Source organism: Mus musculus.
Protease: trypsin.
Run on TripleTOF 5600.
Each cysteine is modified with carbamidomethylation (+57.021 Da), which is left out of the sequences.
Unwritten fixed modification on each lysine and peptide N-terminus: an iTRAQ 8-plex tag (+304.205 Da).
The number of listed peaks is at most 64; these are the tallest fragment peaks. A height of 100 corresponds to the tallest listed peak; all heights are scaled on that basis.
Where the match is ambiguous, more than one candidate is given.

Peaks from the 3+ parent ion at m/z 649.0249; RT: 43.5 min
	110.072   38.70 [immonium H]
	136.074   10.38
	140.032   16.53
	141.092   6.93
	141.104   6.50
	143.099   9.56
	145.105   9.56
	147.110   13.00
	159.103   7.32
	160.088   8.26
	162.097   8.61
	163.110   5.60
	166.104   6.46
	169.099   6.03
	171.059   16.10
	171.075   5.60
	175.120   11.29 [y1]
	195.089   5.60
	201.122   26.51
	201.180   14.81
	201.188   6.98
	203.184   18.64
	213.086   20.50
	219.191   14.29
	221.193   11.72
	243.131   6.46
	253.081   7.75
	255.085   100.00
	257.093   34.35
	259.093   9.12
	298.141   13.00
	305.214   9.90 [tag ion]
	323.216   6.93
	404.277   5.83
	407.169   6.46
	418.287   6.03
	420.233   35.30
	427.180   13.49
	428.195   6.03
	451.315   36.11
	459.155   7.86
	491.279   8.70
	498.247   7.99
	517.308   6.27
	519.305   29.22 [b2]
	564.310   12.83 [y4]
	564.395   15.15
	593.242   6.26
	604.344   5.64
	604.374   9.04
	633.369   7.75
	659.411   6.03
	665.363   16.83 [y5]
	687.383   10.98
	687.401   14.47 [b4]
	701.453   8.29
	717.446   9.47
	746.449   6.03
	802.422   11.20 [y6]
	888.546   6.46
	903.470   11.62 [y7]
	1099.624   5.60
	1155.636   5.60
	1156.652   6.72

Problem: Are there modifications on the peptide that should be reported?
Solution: No, none.

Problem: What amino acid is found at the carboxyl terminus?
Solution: The residue is arginine (R).

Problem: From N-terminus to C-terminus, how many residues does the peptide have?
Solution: Peptide length = 14 residues.

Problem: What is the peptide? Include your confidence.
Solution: DVPALEITHTFLER
How sure: 0.99

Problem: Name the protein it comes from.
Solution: Amine oxidase [flavin-containing] A (Maoa, Q64133), residues 480 to 493.

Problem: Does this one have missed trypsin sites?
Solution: No, none.

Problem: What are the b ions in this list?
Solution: b2 and b4.